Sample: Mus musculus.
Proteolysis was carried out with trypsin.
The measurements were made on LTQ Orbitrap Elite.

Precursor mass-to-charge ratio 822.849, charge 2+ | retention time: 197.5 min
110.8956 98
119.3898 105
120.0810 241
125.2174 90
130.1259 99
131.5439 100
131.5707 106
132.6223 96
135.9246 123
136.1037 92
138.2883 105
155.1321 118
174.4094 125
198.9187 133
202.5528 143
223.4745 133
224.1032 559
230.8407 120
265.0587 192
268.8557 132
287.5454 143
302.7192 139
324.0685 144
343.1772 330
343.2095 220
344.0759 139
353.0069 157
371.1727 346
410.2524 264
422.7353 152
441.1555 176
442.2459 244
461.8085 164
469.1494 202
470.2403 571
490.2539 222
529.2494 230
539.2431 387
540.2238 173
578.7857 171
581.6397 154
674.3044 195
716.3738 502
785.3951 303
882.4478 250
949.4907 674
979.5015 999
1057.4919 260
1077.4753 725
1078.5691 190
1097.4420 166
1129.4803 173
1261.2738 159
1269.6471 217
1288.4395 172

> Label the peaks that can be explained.
- 343.2095: y3 +APR
- 716.3738: y6 +PEF
- 1077.4753: y9 +PPS(ph)
- 539.2431: y9 2+
- 265.0587: b2 +S(ph)P
- 469.1494: b4 +GF
- 785.3951: y7-H3PO4
- 882.4478: y8-H3PO4
- 979.5015: y9-H3PO4
- 490.2539: y9-H3PO4 2+
- 1078.5691: y10-H3PO4
- 224.1032: b3-H3PO4
- 371.1727: b4-H3PO4
- 470.2403: b5-H3PO4
- 441.1555: a4
- 120.0810: Imm-F

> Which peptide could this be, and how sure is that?
S(ph)PGFVPPS(ph)PEFAPR
Confidence: near certain